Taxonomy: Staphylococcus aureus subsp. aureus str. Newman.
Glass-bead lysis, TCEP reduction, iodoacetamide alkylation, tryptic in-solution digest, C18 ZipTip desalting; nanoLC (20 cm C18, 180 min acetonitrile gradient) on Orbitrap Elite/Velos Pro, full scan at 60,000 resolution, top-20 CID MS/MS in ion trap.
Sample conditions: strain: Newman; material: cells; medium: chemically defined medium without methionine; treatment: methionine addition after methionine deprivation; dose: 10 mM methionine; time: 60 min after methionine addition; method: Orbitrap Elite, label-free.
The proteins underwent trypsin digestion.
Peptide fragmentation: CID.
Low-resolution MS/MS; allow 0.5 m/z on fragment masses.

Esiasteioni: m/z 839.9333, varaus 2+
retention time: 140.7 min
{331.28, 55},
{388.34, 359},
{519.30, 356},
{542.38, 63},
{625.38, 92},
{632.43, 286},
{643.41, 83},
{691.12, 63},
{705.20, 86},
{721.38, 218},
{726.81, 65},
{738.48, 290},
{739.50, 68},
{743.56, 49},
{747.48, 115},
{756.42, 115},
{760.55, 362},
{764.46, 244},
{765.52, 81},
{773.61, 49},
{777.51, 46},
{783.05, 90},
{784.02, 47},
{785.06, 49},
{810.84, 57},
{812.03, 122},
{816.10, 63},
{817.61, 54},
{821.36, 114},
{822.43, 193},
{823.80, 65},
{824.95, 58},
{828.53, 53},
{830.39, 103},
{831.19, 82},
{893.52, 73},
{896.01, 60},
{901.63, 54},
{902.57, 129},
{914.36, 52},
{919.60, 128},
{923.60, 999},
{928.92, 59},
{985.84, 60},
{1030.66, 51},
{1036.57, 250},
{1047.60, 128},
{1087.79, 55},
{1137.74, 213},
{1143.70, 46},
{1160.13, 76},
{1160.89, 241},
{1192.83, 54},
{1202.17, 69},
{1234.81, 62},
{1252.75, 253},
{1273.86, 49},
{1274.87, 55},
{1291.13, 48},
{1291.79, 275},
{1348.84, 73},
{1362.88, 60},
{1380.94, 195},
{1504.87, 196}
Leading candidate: (+57.02)-GALQDTIYQLMGGVR
Probability correct: 0.80
Alternatives: other, 0.20
Precursor neutral mass: 1677.852 Da
Peak labels:
923.60 y8
760.55 y7
388.34 y4
519.30 y5
738.48 b7-H2O
632.43 y6
1291.79 b11
1252.75 y11
1036.57 y9
1137.74 y10
1504.87 b14
1380.94 y12
902.57 b8-NH3
919.60 b8
1047.60 b9
756.42 b7
747.48 y13^2
625.38 b6-H2O
783.05 y14^2
643.41 b6
1348.84 b12
542.38 b5
691.12 y12^2
1234.81 y11-H2O
1362.88 y12-H2O
331.28 y3
901.63 b8-H2O
1030.66 b9-NH3
1273.86 b11-H2O
743.56 y7-NH3
1143.70 b10-NH3